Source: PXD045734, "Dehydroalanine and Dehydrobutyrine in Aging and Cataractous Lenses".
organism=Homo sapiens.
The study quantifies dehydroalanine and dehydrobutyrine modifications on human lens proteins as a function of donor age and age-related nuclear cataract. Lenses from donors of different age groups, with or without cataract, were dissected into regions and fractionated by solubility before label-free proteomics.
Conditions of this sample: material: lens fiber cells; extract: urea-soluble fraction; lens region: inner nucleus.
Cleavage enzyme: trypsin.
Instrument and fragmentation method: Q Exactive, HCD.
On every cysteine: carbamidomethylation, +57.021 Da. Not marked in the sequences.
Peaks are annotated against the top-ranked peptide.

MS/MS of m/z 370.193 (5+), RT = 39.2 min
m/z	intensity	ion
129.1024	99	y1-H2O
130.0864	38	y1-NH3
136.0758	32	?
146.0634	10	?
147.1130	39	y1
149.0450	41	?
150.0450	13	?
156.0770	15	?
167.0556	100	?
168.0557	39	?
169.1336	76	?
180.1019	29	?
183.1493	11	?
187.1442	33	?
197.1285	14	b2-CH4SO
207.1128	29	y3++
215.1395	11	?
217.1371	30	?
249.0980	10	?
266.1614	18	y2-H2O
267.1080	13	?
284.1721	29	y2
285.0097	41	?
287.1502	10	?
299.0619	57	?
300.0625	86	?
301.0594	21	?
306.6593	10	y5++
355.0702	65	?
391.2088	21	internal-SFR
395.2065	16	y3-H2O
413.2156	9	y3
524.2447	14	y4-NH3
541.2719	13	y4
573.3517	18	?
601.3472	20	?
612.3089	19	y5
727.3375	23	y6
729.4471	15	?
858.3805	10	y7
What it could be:
- LM(ox)SFRPIKMDAQEHK (80%)
- LMSFRPIKM(ox)DAQEHK (15%)
Species: Homo sapiens; Precursor neutral mass: 1845.929 Da